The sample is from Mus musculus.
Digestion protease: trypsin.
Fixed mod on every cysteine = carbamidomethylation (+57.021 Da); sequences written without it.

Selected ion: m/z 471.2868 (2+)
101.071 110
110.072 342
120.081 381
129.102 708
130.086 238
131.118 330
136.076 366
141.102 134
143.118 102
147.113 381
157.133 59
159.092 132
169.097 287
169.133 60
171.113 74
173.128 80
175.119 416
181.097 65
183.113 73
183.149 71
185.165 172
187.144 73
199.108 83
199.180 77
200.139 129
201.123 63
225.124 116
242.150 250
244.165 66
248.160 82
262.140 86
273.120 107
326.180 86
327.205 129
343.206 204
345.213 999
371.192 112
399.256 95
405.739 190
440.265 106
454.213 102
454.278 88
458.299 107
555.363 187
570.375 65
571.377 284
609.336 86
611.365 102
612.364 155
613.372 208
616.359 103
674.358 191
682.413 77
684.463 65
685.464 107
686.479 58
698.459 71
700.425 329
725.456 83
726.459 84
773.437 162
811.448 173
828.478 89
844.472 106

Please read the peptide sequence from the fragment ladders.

For precursor m/z 471.2868 and charge 2+: neutral mass 940.559 Da.

Beginning at water plus a proton (19.018), read the y ions from the C-terminus:
y1 147.113: +128.095 = K
y2 248.160: +101.047 = T
y3 345.213: +97.053 = P
y4 458.299: +113.086 = L/I
y5 571.377: +113.078 = L/I
y6 700.425: +129.048 = E
y7 828.478: +128.053 = Q
MH+ minus the last y ion: 113.09 = L/I

Stepping through the b ions from the N-terminus, beginning from a proton (1.007):
b2 242.150: +241.143 = a gap, perhaps L/I + Q
b3 371.192: +129.042 = E

The assignment is LQELLPTK, and calculation gives its mass as 940.559 Da. The ladders do not distinguish L from I.

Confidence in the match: 99%
Annotated peaks: y1 (147.113) | y2 (248.160) | y3 (345.213) | y4 (458.299) | y5 (571.377) | y6 (700.425) | y7 (828.478) | b2 (242.150) | b3 (371.192) | y1-H2O (129.102) | y1-NH3 (130.086) | y3-H2O (327.205) | y6-H2O (682.413) | y7-NH3 (811.448) | y7-H2O 2+ (405.739) | b2-NH3 (225.124) | imm Q (101.071)